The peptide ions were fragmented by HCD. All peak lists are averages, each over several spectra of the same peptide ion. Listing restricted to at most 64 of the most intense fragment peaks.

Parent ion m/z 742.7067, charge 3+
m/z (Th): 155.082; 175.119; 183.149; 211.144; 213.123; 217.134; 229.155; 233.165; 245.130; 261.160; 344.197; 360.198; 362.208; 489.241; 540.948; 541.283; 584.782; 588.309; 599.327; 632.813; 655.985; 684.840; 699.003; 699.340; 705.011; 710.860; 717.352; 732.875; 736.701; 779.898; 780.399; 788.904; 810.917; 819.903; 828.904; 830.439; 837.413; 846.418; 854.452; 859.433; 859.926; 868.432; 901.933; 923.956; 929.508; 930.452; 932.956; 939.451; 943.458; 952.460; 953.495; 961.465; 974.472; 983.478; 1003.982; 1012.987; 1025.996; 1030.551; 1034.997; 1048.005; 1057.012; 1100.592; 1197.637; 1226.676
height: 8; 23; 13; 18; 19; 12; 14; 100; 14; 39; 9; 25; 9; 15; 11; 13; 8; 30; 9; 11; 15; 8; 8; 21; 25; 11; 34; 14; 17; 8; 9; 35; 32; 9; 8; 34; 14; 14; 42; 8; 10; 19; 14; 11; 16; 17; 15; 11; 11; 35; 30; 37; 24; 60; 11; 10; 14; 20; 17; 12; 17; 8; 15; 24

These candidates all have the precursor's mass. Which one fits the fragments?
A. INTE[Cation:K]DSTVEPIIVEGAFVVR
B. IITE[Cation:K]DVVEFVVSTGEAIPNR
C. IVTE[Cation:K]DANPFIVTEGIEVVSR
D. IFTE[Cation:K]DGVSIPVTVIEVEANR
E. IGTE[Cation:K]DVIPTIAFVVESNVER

(D)

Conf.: confident
Fragment annotation:
175.119 → y1
183.149 → int IP-CO
211.144 → int IP
233.165 → a2
261.160 → b2
344.197 → b3-H2O
360.198 → y3
362.208 → b3
489.241 → y4
588.309 → y5
655.985 → y18+++
699.340 → y6-H2O
705.011 → y19+++
717.352 → y6
736.701 → prec-H2O+++
830.439 → y7
923.956 → y17-H2O++
929.508 → y8
932.956 → y17++
974.472 → y18-H2O++
983.478 → y18++
1030.551 → y9
1048.005 → y19-H2O++
1057.012 → y19++
1226.676 → y11